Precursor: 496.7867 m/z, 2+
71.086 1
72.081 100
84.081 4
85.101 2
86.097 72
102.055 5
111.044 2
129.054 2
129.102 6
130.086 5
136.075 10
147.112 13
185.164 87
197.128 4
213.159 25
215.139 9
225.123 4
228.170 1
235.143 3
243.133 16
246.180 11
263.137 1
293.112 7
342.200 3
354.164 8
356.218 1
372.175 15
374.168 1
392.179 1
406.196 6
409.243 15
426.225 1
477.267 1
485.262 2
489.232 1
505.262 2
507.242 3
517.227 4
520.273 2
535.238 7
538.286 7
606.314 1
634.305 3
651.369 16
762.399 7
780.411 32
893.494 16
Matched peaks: y1 = 147.112, y2 = 246.180, y3 = 409.243, y4 = 538.286, y5 = 651.369, y6 = 780.411, y7 = 893.494, b2 = 213.159, b3 = 342.200, y1-H2O = 129.102, y1-NH3 = 130.086, y2-H2O = 228.170, y4-H2O = 520.273, y6-H2O = 762.399, a2 = 185.164, LE-CO internal = 215.139, LE-H2O internal = 225.123, YV-CO internal = 235.143, LE internal = 243.133, YV internal = 263.137, EY internal = 293.112, ELE-H2O internal = 354.164, LEL internal = 356.218, ELE internal = 372.175, EYV-H2O internal = 374.168, EYV internal = 392.179, LEY internal = 406.196, LELE internal = 485.262, LEYV internal = 505.262, ELEY internal = 535.238, imm V = 72.081, imm K-NH3 = 84.081, imm L/I = 86.097, imm E = 102.055, imm Y = 136.075
Sequence: VLELEYVK (0.99)
Molecular formula: C47H77N9O14 | Precursor error: -0.2 ppm | Cleavages seen: 7 of 7 | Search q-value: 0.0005 | Observed mass: 991.559 Da | Residues whose order the peaks leave open: none

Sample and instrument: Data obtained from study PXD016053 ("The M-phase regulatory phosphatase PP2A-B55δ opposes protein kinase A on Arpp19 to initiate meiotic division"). Source organism: Xenopus laevis. The digestion used trypsin. The instrument was Q Exactive Plus.